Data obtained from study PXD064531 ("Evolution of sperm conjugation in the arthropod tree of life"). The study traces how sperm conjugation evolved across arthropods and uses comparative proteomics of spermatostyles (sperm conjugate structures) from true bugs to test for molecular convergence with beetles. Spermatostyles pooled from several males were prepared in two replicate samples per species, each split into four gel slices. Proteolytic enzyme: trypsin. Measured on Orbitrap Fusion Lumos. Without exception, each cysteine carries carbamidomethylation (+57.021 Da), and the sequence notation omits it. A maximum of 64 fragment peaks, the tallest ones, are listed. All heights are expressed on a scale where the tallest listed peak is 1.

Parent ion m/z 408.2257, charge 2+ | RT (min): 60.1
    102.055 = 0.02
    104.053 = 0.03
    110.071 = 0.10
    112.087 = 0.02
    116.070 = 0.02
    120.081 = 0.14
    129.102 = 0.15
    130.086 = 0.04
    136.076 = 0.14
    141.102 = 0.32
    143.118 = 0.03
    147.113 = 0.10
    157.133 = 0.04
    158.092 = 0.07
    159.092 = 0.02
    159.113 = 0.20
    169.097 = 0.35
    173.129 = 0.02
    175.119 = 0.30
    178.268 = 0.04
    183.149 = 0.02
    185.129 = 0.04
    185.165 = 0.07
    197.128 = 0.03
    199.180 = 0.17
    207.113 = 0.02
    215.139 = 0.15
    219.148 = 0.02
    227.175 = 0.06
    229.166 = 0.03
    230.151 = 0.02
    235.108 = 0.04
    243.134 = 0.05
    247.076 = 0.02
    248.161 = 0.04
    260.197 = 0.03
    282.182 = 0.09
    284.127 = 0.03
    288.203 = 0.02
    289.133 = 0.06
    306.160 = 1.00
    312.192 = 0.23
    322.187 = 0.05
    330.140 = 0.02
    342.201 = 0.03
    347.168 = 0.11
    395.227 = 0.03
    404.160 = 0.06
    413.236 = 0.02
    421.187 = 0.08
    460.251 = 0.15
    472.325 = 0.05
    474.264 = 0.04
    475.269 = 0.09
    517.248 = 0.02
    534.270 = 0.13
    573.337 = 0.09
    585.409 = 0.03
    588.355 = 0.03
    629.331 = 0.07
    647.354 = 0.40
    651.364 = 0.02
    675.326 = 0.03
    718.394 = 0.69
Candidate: PALIDMR
Posterior probability: 0.99
PTMs: none | Chemical formula: C35H62N10O10S | Calculated mass: 814.4371 Da | Precursor error: -0.3 ppm | Residues whose order the peaks leave open: none
Peak labels:
mz,ion
104.053,Imm-M
112.087,Imm-R-NH3
141.102,a2
157.133,int(AL-CO)
158.092,y1-NH3
169.097,b2
175.119,y1
185.129,int(AL)
199.180,int(LI-CO)
227.175,int(LI)
247.076,int(DM)
282.182,b3
289.133,y2-NH3
306.160,y2
342.201,int(LID)
404.160,y3-NH3
413.236,int(ALID)
421.187,y3
517.248,y4-NH3
534.270,y4
647.354,y5
718.394,y6